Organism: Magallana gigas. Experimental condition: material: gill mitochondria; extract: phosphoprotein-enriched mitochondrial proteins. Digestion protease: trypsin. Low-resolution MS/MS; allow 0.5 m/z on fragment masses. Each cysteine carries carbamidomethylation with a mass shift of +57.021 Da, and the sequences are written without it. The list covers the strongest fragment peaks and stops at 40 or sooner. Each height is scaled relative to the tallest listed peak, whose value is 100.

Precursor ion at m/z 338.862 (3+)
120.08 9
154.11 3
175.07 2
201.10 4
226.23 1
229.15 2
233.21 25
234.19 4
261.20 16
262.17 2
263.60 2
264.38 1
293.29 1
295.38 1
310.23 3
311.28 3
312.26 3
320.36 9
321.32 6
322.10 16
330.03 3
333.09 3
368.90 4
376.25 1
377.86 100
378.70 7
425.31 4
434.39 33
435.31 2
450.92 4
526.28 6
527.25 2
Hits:
- FLDITLHR, 99%
Calculated mass: 1013.5658 Da
Bond coverage: 6 of 7
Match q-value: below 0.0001
Neutral mass: 1013.564 Da
Fragment ions: y2+ 312.26, y3+ 425.31, y4+ 526.28, y5++ 320.36, y6++ 377.86, y7++ 434.39, b2+ 261.20, a2+ 233.21, parent-H2O+++ 333.09, immonium F 120.08, y4+ iso1 527.25